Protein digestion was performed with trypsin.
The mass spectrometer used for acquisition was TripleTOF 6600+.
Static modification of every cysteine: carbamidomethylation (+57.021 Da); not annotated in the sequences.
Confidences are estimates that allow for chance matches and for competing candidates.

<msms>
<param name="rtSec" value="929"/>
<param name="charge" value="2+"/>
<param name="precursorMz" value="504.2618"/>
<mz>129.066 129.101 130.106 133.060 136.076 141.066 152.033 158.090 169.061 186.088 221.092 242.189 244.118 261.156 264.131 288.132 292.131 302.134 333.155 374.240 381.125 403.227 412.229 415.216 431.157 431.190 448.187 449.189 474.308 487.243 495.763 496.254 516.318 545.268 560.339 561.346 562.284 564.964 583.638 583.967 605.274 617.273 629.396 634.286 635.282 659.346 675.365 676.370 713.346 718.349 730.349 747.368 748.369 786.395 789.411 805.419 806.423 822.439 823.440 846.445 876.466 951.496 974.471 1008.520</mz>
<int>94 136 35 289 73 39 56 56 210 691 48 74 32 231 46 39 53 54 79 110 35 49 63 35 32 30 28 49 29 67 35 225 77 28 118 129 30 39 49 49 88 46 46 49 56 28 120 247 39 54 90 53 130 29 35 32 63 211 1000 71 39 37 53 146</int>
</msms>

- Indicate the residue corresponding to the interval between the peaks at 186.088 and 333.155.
  The gap equals 147.067 and corresponds to phenylalanine (F), which has a residue mass of 147.068.

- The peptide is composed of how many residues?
  Its length is 9 residues.

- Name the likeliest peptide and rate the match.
  1. GQFDSVLKN (confidence 0.99)

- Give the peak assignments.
  133.060	y1
261.156	y2
374.240	y3
560.339	y5
675.365	y6
822.439	y7
186.088	b2
333.155	b3
448.187	b4
634.286	b6
747.368	b7
805.419	y7-NH3
169.061	b2-NH3
431.157	b4-NH3
730.349	b7-NH3
158.090	a2
302.134	internal-DSV
415.216	internal-DSVL

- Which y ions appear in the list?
  y1, y2, y3, y5, y6 and y7.

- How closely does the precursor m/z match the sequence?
  Theoretical m/z 504.2615; mass error +0.7 ppm.

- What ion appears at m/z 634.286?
  The peak at m/z 634.286 belongs to b6, i.e. the first 6 residues (GQFDSV), charge 1+.